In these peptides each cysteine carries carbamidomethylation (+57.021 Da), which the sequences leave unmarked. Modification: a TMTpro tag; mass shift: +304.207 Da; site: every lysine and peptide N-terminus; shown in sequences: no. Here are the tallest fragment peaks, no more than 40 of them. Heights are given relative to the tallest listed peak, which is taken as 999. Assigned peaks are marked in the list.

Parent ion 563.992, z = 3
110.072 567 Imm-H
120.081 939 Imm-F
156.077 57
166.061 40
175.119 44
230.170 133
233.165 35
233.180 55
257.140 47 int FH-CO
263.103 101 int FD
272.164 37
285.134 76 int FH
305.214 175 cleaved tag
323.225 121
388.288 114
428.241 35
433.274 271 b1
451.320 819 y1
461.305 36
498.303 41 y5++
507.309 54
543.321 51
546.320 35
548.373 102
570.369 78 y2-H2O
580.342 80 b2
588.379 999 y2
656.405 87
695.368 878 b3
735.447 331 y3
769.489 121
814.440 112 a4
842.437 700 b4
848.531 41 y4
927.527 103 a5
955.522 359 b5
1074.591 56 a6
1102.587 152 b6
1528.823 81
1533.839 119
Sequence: QFDFLFHK - 0.99
Monoisotopic mass: 1688.9536 Da | Bonds covered: 7 of 7 | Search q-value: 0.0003 | From protein: Probable RNA-binding protein 18 (RBM18, A0A9F3QW02) | Organism: Python bivittatus | Measured neutral mass: 1688.954 Da | Residues the ladder does not order: none

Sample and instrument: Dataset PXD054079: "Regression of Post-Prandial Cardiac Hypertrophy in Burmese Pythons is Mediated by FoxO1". The sample comes from Python bivittatus. For digestion, trypsin was used. Run on Q Exactive HF-X. Where isotope peaks gave a fragment's charge, it was converted to its singly charged m/z.